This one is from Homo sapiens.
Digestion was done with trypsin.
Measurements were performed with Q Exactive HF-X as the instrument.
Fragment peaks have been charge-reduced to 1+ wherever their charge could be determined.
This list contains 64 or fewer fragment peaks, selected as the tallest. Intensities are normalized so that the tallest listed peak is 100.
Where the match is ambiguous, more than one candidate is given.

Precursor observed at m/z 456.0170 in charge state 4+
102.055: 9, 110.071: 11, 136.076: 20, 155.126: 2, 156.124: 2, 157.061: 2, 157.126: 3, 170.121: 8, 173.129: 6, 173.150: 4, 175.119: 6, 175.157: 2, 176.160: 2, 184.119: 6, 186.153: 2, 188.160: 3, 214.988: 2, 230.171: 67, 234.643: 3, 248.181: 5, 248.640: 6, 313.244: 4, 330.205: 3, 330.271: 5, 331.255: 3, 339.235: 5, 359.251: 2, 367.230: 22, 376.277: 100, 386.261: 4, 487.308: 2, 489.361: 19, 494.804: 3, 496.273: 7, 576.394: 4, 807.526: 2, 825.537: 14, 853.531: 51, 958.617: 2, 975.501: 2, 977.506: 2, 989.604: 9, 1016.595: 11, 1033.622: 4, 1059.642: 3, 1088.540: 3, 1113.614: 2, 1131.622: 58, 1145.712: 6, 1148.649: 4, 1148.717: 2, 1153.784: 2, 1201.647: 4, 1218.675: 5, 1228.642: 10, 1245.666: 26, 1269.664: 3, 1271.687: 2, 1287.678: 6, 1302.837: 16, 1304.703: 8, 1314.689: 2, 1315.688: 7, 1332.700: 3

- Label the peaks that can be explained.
  m/z 376.277: y1
m/z 230.171: tag ion
m/z 1131.622: b5
m/z 853.531: b3
m/z 1245.666: b6
m/z 367.230: b1
m/z 136.076: immonium Y
m/z 489.361: y2
m/z 825.537: a3
m/z 1016.595: b4
m/z 110.071: immonium H
m/z 1228.642: b6-NH3
m/z 102.055: immonium E
m/z 1304.703: a7
m/z 496.273: b2
m/z 248.640: b2 2+
m/z 184.119: b1 2+
m/z 339.235: a1
m/z 576.394: y3
m/z 1332.700: b7
m/z 1113.614: b5-H2O
m/z 359.251: y1-NH3
m/z 487.308: internal-EK(+229.16)
m/z 1314.689: b7-H2O

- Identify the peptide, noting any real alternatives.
  (+229.16)-HEK(+229.16)YDNSLK(+229.16), probability 99%